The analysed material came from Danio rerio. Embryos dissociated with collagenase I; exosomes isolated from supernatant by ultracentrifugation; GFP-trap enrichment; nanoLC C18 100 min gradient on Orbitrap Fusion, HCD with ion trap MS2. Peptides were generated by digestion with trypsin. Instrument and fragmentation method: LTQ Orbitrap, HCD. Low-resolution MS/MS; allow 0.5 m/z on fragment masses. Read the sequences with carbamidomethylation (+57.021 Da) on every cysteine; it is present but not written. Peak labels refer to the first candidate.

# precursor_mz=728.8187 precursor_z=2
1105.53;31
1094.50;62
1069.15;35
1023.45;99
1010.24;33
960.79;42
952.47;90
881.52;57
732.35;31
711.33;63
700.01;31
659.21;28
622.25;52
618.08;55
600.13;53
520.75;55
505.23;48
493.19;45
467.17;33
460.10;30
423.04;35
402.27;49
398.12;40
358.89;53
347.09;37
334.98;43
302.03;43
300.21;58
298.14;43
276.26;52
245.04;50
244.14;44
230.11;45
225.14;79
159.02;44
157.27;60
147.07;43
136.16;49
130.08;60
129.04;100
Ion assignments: y4 at 493.19 | y5 at 622.25 | y7 at 881.52 | y8 at 952.47 | y9 at 1023.45 | y10 at 1094.50 | b2 at 159.02 | b6 at 505.23
Proposed sequence: ASGFAAACVESCAR
Estimated probability: 0.99
Alternatives: nothing close
PTMs: only the fixed ones | Elemental formula: C58H93N19O21S2 | Calculated monoisotopic mass: 1455.6235 Da | Precursor error: -0.4 ppm | Backbone bonds with an ion: 7 of 13 | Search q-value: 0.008 | From protein: Anosmin-1b isoform X1 (anos1b, A0AC58IDR3) | Position in protein: 158-171 | Protein's organism: Danio rerio | Order not shown by the fragments: A1-S2, G3-F4, C8-V9, S11-R14